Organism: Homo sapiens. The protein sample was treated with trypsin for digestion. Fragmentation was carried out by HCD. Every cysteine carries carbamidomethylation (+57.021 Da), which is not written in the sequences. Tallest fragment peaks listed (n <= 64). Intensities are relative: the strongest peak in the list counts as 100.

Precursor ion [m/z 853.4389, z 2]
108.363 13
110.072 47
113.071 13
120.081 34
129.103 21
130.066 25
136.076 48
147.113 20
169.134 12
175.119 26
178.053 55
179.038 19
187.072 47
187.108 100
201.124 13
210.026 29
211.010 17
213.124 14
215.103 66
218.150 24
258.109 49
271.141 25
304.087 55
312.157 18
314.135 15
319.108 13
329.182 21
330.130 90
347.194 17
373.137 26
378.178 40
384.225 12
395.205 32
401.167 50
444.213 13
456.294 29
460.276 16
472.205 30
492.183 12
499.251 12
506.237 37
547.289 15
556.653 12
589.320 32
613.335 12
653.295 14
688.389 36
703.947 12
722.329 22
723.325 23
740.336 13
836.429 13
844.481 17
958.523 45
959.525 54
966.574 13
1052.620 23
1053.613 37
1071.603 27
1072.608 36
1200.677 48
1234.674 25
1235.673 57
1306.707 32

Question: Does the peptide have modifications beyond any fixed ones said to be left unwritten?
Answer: Affirmative: formylation on K9.

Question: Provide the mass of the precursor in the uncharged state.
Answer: First m/z − 1.00728, then × 2: 1704.863 Da.

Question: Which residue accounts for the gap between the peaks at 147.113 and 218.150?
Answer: The separation is 71.037, consistent with alanine (A) at residue mass 71.037.

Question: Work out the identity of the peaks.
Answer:
- 147.113: y1 +K
- 218.150: y2 +A
- 347.194: y3 +E
- 460.276: y4 +L
- 589.320: y5 +E
- 688.389: y6 +V
- 844.481: y7 +K(+27.99)
- 958.523: y8 +N
- 1071.603: y9 +L
- 1234.674: y10 +Y
- 215.103: b2 +DV
- 330.130: b3 +D
- 401.167: b4 +A
- 472.205: b5 +A
- 129.103: y1-H2O
- 201.124: y2-NH3
- 329.182: y3-H2O
- 187.108: a2
- 444.213: a5
- 258.109: DAA internal
- 384.225: LNK(+27.99) internal
- 499.251: NK(+27.99)VE internal
- 547.289: YLNK(+27.99) internal
- 136.076: immonium Y
- 959.525: y8 13C

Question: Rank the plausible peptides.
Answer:
1) DVDAAYLNK(+27.99)VELEAK [fairly high]

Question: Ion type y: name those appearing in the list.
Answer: y1, y2, y3, y4, y5, y6, y7, y8, y9 and y10.

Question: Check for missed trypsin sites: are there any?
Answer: There are none.